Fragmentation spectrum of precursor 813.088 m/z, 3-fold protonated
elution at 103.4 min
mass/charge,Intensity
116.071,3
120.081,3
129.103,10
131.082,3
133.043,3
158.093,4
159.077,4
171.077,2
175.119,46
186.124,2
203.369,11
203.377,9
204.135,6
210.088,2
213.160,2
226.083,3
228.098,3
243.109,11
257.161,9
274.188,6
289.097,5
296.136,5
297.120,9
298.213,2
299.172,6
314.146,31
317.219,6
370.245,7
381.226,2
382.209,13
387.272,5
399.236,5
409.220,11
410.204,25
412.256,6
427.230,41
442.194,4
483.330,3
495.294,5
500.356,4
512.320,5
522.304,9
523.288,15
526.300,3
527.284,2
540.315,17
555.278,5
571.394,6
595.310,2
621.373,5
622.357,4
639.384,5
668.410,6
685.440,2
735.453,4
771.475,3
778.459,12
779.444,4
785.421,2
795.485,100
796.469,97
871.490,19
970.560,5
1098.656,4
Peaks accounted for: 204.135 [y2 +GK], 317.219 [y3 +L], 871.490 [y8], 970.560 [y9 +V], 1098.656 [y10 +K], 159.077 [b2 +AS], 129.103 [y1-H2O], 186.124 [y2-H2O], 228.098 [b3-H2O], 131.082 [a2], 120.081 [imm F], 133.043 [imm C(cam)]
Best match: ASSTC(+57.02)QLTFENVKVPETNILGK with an M+1 precursor (0.75); alternatively ASSTC(+57.02)QLTFEN(+0.98)VKVPETNILGK (0.05); alternatively other (0.20)
Source protein: Short/branched chain specific acyl-CoA dehydrogenase, mitochondrial (Acadsb, Q9DBL1)
Protein positions: 257-278

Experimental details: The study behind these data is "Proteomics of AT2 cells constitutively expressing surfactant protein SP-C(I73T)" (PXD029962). The sample analysed here came from Mus musculus. Conditions of this sample: strain: C57BL/6J; material: isolated lung alveolar type 2 cells; genotype: Sftpc I73T knock-in with Emc3 deletion in AT2 cells (I73T/CreERT;Emc3 flox/flox). Digestion protease: trypsin. Acquired on Q Exactive HF with HCD.